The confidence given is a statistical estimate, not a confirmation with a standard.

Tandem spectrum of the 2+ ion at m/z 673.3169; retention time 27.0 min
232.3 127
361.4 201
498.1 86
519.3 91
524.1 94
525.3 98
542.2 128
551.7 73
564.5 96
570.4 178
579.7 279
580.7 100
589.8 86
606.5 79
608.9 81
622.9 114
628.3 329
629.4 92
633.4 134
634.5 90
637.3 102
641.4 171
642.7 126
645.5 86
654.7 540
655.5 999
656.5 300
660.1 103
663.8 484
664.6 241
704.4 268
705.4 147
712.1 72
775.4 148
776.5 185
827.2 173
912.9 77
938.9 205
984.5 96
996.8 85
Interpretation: VSYGYAADGN(+0.98)SIK
Est. probability: 90%
Molecular formula: C59H88N14O22
Calculated monoisotopic mass: 1344.6198 Da
Share of listed intensity explained: 11%
Precursor neutral mass: 1344.619 Da
Residues whose order the peaks leave open: V1-Y5, A7-D8, G9-K13
Assignments: 519.3 [y5]; 542.2 [a5]; 570.4 [b5]; 641.4 [b6]; 776.5 [y8]

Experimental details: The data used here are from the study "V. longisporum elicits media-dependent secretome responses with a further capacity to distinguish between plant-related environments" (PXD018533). Sample species: Verticillium longisporum. Supernatant proteins precipitated with TCA/acetone, separated by 12% SDS-PAGE, lanes cut into ten slices, in-gel trypsin digestion; C18 PepMap nano-LC with LTQ Velos Pro MS/MS; Proteome Discoverer Sequest/Mascot search, spectral counting. Experimental condition: strain: Vl43; material: culture supernatant (exoproteome); medium: simulated xylem medium; time: 4 days in test medium after 4 days pre-culture. The peptides come from proteins digested with trypsin. Setup: LTQ Orbitrap Velos, CID. Fragments were measured at unit resolution, so match them within 0.5 m/z.